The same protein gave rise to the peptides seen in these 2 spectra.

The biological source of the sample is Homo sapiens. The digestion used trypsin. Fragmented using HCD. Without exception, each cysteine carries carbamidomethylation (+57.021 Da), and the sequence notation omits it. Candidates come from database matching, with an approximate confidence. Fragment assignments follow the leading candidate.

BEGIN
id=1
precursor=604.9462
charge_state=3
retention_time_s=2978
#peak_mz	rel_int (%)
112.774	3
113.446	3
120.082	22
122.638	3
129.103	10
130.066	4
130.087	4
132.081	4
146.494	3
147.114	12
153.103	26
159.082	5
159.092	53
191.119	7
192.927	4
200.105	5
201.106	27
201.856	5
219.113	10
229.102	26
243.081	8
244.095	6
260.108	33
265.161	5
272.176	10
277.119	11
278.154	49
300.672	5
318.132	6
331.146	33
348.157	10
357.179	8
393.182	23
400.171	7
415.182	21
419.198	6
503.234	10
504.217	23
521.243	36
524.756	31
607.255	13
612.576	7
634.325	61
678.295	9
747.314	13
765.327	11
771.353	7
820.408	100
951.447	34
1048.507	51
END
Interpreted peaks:
mz,ion
147.114,y1 +K
278.154,y2 +M
393.182,y3 +D
521.243,y4 +Q
634.325,y5 +L
820.408,y6 +W
951.447,y7 +M
1048.507,y8 +P
524.756,y8++
260.108,b2 +MQ
331.146,b3 +A
607.255,b5 +FE
678.295,b6 +A
765.327,b7 +S
129.103,y1-H2O
130.087,y1-NH3
503.234,y4-H2O
504.217,y4-NH3
243.081,b2-NH3
747.314,b7-H2O
191.119,int(AF-CO)
200.105,int(QA)
201.106,int(PM-CO)
219.113,int(AF)
229.102,int(PM)
244.095,int(QD)
277.119,int(FE)
348.157,int(AFE)
357.179,int(LQD)
415.182,int(PMW)
419.198,int(AFEA)
771.353,int(PMWLQD)
120.082,immonium F
159.092,immonium W
Sequence: MQAFEASPMWLQDMK (99%)

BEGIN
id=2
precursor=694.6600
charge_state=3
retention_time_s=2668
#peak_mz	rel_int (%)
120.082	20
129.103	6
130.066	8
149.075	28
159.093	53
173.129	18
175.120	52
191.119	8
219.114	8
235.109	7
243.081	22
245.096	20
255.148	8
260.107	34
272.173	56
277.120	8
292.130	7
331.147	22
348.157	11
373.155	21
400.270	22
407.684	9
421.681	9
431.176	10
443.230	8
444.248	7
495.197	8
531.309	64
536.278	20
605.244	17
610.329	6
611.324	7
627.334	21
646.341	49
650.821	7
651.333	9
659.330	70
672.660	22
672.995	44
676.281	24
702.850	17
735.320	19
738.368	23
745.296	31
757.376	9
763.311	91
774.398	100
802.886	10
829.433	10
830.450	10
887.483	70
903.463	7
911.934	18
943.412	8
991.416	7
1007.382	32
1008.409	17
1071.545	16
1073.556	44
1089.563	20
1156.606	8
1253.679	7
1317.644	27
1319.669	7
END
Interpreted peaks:
mz,ion
175.120,y1 +R
272.173,y2 +P
400.270,y3 +K
531.309,y4 +M
646.341,y5 +D
774.398,y6 +Q
887.483,y7 +L
444.248,y7++
1073.556,y8 +W
1317.644,y10 +PM(+15.99)
659.330,y10++
702.850,y11++ +S
738.368,y12++ +A
802.886,y13++ +E
911.934,y15++ +AF
260.107,b2 +MQ
331.147,b3 +A
255.148,y2-NH3
757.376,y6-NH3
1156.606,y9-CH4SO
627.334,y10-CH4SO++
650.821,y10-NH3++
243.081,b2-NH3
991.416,b9-H2O
191.119,int(AF-CO)
219.114,int(AF)
245.096,int(PM(+15.99))
277.120,int(FE)
348.157,int(AFE)
431.176,int(PM(+15.99)W)
120.082,immonium F
159.093,immonium W
Sequence: MQAFEASPM(+15.99)WLQDMKPR (99%)

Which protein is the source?
V-set and transmembrane domain-containing protein 2A (VSTM2A, Q8TAG5).

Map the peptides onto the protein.
MQAFEASPMWLQDMK (157-171), MQAFEASPMWLQDMKPR (157-173).

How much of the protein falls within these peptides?
They cover 17 of 236 residues (7%).